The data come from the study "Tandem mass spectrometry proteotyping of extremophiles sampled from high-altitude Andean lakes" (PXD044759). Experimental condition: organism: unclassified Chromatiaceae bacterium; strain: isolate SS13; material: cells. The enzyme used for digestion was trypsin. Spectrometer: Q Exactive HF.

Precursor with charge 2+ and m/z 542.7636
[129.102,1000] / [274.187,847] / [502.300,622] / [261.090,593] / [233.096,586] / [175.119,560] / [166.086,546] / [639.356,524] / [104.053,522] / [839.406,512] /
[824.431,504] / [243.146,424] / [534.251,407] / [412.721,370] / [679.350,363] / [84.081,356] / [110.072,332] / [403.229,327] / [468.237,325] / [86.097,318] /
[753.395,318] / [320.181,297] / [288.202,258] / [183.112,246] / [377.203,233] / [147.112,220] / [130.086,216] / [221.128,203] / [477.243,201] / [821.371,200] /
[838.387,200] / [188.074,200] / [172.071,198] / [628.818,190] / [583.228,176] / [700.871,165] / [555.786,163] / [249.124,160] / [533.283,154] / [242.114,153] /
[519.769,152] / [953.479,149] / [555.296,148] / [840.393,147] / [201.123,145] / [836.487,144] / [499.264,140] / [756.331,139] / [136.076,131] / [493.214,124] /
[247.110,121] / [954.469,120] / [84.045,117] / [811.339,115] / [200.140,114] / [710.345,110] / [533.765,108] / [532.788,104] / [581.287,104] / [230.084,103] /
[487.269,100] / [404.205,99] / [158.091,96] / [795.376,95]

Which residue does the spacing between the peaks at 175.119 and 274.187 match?
The spacing comes out at 99.068. That corresponds to valine (V), residue mass 99.068.

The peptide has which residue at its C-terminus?
R, arginine.

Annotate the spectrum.
ion	m/z
y1	175.119
y2	274.187
y3	403.229
y4	502.300
y5	639.356
y5 2+	320.181
y6	753.395
y6 2+	377.203
y7	824.431
y7 2+	412.721
y8	953.479
y8 2+	477.243
b2	261.090
b5	583.228
b7	811.339
y1-NH3	158.091
y7-NH3 2+	404.205
y8-H2O 2+	468.237
a2	233.096
precursor-NH3 2+	534.251
imm(E-H2O)	84.045
imm(M)	104.053
imm(H)	110.072

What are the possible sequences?
- MEANHVEVR (prob. 0.99)

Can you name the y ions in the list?
y1, y2, y3, y4, y5, y6, y7 and y8.

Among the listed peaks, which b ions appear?
b2, b5 and b7.

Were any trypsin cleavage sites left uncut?
It has none.